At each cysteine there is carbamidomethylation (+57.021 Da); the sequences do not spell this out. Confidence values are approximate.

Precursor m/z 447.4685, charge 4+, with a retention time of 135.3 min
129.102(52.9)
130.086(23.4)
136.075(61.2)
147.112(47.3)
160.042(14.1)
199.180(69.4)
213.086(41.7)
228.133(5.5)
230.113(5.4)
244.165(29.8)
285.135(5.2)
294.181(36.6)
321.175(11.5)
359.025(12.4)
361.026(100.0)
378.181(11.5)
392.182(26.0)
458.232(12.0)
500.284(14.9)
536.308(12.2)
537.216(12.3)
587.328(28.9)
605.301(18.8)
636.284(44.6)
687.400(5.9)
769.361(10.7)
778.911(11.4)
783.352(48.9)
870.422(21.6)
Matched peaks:
129.10  y1-H2O
130.09  y1-NH3
147.11  y1
285.14  b2
294.18  y2
392.18  b6++
536.31  y4
537.22  b4
636.28  b5
783.35  b6
Putative IDs: {"FHHDVFPDQQELFK": 0.99}
Formula: C84H115N21O23
Theoretical neutral mass: 1785.8475 Da
Error: -1.4 ppm
Intensity explained: 39%
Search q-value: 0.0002
Source protein: Carbonic anhydrase (cynT, Q88RM9)
Species: Pseudomonas putida
Precursor neutral mass: 1785.845 Da

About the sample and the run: The sample material stems from Pseudomonas putida KT2440. Experimental condition: strain: PaW85 (KT2440 isogenic); material: whole cells; genotype: rluA deletion; medium: M9 glucose + casamino acids; time: mid-log phase. Digestion was done with trypsin. For these measurements the instrument was LTQ Orbitrap XL.